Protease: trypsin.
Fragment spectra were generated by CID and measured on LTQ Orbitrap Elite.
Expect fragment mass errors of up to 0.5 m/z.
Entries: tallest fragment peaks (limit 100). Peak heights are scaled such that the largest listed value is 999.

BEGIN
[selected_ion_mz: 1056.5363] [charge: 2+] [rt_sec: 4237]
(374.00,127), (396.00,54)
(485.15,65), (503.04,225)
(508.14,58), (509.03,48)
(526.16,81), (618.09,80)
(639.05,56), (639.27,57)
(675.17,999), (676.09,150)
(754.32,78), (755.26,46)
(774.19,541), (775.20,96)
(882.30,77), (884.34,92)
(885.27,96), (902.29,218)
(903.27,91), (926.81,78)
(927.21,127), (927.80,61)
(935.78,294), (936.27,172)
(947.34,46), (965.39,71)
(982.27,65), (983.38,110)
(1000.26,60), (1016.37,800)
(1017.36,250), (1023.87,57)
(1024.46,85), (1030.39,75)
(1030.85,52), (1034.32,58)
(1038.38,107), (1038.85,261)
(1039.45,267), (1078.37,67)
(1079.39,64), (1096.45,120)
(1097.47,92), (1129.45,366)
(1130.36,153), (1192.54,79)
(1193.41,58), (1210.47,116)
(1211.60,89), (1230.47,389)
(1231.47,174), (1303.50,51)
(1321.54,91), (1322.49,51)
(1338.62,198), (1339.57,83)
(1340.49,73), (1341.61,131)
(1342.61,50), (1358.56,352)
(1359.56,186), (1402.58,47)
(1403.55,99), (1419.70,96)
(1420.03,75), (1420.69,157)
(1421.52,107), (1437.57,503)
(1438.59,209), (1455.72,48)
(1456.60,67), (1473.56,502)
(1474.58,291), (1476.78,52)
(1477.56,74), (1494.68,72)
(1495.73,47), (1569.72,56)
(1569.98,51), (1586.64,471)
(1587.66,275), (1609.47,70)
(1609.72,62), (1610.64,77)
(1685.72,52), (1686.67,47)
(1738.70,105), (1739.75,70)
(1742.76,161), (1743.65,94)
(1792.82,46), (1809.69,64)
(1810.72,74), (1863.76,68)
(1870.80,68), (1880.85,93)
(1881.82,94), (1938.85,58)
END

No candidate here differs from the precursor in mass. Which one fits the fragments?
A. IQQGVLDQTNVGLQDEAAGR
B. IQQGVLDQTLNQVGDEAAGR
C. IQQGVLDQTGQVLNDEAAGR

B fits best.

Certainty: 0.99
Labelled peaks:
| m/z | ion |
|---|---|
| 374.00 | y4 |
| 503.04 | y5 |
| 618.09 | y6 |
| 675.17 | y7 |
| 774.19 | y8 |
| 902.29 | y9 |
| 1016.37 | y10 |
| 1129.45 | y11 |
| 1230.47 | y12 |
| 1358.56 | y13 |
| 1473.56 | y14 |
| 1586.64 | y15 |
| 1685.72 | y16 |
| 1742.76 | y17 |
| 1870.80 | y18 |
| 935.78 | y18++ |
| 526.16 | b5 |
| 639.27 | b6 |
| 754.32 | b7 |
| 882.30 | b8 |
| 983.38 | b9 |
| 1096.45 | b10 |
| 1210.47 | b11 |
| 1338.62 | b12 |
| 1437.57 | b13 |
| 1494.68 | b14 |
| 1609.72 | b15 |
| 1738.70 | b16 |
| 1809.69 | b17 |
| 1880.85 | b18 |
| 485.15 | y5-H2O |
| 884.34 | y9-H2O |
| 885.27 | y9-NH3 |
| 1456.60 | y14-NH3 |
| 508.14 | b5-H2O |
| 965.39 | b9-H2O |
| 1078.37 | b10-H2O |
| 1192.54 | b11-H2O |
| 1321.54 | b12-NH3 |
| 1419.70 | b13-H2O |
| 1420.69 | b13-NH3 |
| 1476.78 | b14-H2O |
| 1477.56 | b14-NH3 |
| 1792.82 | b17-NH3 |
| 1863.76 | b18-NH3 |
| 676.09 | y7 isotope |
| 755.26 | b7 isotope |
| 775.20 | y8 isotope |
| 903.27 | y9 isotope |
| 1017.36 | y10 isotope |
| 1097.47 | b10 isotope |
| 1130.36 | y11 isotope |
| 1211.60 | b11 isotope |
| 1231.47 | y12 isotope |
| 1322.49 | b12-NH3 isotope |
| 1339.57 | b12 isotope |
| 1359.56 | y13 isotope |
| 1421.52 | b13-NH3 isotope |
| 1438.59 | b13 isotope |
| 1474.58 | y14 isotope |
| 1495.73 | b14 isotope |
| 1587.66 | y15 isotope |
| 1610.64 | b15 isotope |
| 1686.67 | y16 isotope |
| 1739.75 | b16 isotope |
| 1743.65 | y17 isotope |
| 1810.72 | b17 isotope |
| 1881.82 | b18 isotope |